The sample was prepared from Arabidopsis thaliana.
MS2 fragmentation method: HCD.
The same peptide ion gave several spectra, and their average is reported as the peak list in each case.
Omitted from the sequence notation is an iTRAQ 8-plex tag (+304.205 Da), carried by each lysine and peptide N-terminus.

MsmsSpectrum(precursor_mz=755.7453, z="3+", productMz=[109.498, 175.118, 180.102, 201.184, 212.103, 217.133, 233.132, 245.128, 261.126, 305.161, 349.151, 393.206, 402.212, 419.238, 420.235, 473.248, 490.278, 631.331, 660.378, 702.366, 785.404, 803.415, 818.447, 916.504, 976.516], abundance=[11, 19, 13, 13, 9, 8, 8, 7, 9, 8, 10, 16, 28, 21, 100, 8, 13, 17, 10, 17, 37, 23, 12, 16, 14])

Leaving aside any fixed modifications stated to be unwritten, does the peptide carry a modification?
Yes. To report: oxidation on M8.

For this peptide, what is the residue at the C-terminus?
Arginine [R].

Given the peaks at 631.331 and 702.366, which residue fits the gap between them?
It works out to 71.035, which fits alanine (A) (residue mass 71.037).

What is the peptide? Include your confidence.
{"DPNATIIM[+15.9949]LGTGTGIAPFR": 0.99}

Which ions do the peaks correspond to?
175.118 [y1 +R], 419.238 [y3 +PF], 490.278 [y4 +A], 660.378 [y6 +GI], 818.447 [y8 +GT], 976.516 [y10 +GT], 420.235 [b1 +D], 631.331 [b3 +PN], 702.366 [b4 +A], 803.415 [b5 +T], 916.504 [b6 +I], 305.161 [y2-NH3], 402.212 [y3-NH3], 473.248 [y4-NH3], 785.404 [b5-H2O], 212.103 [internal PN], 217.133 [internal PF-CO], 233.132 [internal IM[+15.9949]-CO], 245.128 [internal PF], 261.126 [internal IM[+15.9949]]